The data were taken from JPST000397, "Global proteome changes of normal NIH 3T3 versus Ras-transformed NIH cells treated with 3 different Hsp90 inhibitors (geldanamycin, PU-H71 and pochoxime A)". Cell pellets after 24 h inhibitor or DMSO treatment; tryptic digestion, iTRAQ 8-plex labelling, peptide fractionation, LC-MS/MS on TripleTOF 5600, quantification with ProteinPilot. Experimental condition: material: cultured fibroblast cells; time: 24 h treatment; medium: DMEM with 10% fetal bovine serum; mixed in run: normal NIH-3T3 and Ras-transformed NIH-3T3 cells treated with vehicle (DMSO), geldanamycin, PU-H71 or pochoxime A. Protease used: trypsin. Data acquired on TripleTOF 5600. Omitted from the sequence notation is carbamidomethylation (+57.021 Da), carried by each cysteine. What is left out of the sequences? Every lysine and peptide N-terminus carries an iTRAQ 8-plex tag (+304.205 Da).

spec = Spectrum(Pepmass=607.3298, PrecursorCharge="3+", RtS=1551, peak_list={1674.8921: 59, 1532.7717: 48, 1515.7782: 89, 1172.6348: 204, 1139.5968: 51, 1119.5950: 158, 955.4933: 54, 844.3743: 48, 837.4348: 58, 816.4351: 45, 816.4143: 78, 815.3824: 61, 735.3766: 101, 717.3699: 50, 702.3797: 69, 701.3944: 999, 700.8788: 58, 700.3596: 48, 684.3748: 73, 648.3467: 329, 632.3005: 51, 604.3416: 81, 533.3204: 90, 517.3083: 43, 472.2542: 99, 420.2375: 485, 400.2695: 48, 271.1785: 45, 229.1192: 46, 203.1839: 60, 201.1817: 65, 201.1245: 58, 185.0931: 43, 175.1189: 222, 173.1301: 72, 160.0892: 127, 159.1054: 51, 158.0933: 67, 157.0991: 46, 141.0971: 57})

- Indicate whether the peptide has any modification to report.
  No modifications to list.

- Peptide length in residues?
  Length: 13 residues.

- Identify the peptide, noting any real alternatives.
  DIDSLRDPSTQLR (confident, 99%)

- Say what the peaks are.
  175.1189 [y1] | 517.3083 [y4] | 604.3416 [y5] | 701.3944 [y6] | 816.4143 [y7] | 1172.6348 [y10] | 700.8788 [y12^2] | 420.2375 [b1] | 533.3204 [b2] | 648.3467 [b3] | 735.3766 [b4] | 1119.5950 [b7] | 1532.7717 [b11] | 158.0933 [y1-17] | 271.1785 [y2-17] | 684.3748 [y6-17] | 955.4933 [y8-17] | 717.3699 [b4-18] | 1515.7782 [b11-17] | 185.0931 [int PS] | 201.1245 [int SL] | 229.1192 [int ID]

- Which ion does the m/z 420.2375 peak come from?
  m/z 420.2375 is assigned as b1, that is, the first residue (D), charge 1+.